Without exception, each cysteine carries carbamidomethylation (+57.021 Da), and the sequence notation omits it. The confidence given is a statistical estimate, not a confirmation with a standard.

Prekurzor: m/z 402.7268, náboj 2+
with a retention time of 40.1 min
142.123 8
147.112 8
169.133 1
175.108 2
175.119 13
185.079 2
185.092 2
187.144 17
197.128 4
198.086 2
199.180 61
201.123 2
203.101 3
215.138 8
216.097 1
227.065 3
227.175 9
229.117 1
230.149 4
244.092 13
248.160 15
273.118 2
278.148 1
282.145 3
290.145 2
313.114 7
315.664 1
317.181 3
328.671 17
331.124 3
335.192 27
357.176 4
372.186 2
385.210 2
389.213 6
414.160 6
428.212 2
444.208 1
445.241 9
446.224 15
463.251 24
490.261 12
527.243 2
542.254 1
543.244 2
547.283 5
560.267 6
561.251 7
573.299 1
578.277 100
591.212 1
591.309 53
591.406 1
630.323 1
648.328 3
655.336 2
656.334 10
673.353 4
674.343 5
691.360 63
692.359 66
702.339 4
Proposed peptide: LLDQSTK (99%)
Elemental formula: C34H61N9O13; Calculated mass: 803.4389 Da; Precursor error: +0.2 ppm; Explained intensity: 58%; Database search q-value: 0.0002; Protein match: Small ribosomal subunit protein uS10 (rpsJ, Q6MJ14); Residues: 17-23; Neutral mass: 803.439 Da; Residues the ladder does not order: none
Matched peaks: 147.112 -> y1; 198.086 -> int. QS-H2O; 199.180 -> a2; 201.123 -> int. LD-CO; 216.097 -> int. QS; 227.175 -> b2; 229.117 -> int. LD; 230.149 -> y2-H2O; 244.092 -> int. DQ; 248.160 -> y2; 313.114 -> int. DQS-H2O; 317.181 -> y3-H2O; 331.124 -> int. DQS; 335.192 -> y3; 357.176 -> int. LDQ; 444.208 -> int. LDQS; 445.241 -> y4-H2O; 446.224 -> y4-NH3; 463.251 -> y4; 560.267 -> y5-H2O; 561.251 -> y5-NH3; 578.277 -> y5; 673.353 -> y6-H2O; 691.360 -> y6
Probable second peptide in the scan: ITTTVDR, 2+, precursor 403.22. Ions: 175.119 -> y1; 215.138 -> b2; 290.145 -> y2; 389.213 -> y3; 490.261 -> y4; 591.309 -> y5; 692.359 -> y6

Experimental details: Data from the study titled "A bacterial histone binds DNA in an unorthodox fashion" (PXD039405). Conditions of this sample: organism: Bdellovibrio bacteriovorus; material: cells; extract: whole cell extract; method: Q Exactive, HCD, 120 min gradient. Digestion was done with trypsin. MS2 fragmentation method: HCD.